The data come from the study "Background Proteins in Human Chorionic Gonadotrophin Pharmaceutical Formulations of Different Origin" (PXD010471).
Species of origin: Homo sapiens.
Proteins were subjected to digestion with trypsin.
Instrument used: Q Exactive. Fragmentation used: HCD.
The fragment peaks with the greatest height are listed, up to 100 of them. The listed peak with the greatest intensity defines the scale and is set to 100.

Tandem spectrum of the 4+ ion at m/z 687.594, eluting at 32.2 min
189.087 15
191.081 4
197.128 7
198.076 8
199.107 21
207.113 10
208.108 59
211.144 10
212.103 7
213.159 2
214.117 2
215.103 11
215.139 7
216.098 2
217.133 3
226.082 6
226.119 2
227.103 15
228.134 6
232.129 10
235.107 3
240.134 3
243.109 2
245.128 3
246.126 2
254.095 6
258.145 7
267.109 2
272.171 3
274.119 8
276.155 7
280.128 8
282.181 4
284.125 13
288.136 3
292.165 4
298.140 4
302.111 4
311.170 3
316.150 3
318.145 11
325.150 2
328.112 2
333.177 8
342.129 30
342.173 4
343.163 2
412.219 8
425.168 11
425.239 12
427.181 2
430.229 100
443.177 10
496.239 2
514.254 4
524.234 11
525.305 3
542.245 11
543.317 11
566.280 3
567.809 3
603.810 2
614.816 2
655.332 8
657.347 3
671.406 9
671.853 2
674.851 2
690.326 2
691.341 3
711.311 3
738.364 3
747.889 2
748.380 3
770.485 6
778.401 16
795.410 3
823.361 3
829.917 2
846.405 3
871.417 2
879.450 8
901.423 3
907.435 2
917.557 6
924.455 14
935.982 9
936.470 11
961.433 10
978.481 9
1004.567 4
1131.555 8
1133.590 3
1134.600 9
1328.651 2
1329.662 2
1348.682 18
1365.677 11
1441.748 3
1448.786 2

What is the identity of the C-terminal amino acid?
Lysine, symbol K.

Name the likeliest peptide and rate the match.
TSFPEDTVITYKCEESFVKIPGEK (prob. 0.99)

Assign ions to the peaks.
276.16: y(2), 333.18: y(3), 430.23: y(4), 543.32: y(5), 671.41: y(6), 770.49: y(7), 917.56: y(8), 1004.57: y(9), 1365.68: y(12), 879.45: y(15)++, 935.98: y(16)++, 657.35: y(17)+++, 189.09: b(2), 258.15: y(2)-H2O, 316.15: y(3)-NH3, 412.22: y(4)-H2O, 525.31: y(5)-H2O, 318.15: b(3)-H2O, 284.13: int PGE, 342.13: int PED, 443.18: int PEDT, 542.25: int PEDTV, 655.33: int PEDTVI

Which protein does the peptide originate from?
Complement decay-accelerating factor (CD55, P08174), residues 53 to 76.